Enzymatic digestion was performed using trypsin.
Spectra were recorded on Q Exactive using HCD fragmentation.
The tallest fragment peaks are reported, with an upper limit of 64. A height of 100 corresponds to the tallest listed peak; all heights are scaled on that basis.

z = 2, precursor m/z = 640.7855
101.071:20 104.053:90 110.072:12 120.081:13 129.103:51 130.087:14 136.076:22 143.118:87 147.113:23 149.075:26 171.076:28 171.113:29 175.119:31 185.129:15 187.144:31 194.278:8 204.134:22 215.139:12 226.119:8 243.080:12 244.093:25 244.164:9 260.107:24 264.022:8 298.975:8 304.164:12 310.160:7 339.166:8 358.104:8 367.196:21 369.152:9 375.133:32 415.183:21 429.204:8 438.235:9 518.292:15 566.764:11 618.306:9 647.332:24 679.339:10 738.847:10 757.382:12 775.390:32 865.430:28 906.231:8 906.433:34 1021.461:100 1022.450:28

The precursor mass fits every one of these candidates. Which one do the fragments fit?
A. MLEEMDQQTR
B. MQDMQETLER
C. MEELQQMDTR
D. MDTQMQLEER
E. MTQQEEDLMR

(B)
Looking at matched b and y ions, we get 1 for A, 9 for B, 1 for C, 2 for D and 1 for E.

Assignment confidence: 99%
Assigned peaks: 175.119 y1+ | 304.164 y2+ | 518.292 y4+ | 647.332 y5+ | 775.390 y6+ | 906.433 y7+ | 1021.461 y8+ | 260.107 b2+ | 375.133 b3+ | 757.382 y6-H2O+ | 243.080 b2-NH3+ | 358.104 b3-NH3+ | 101.071 immonium Q | 104.053 immonium M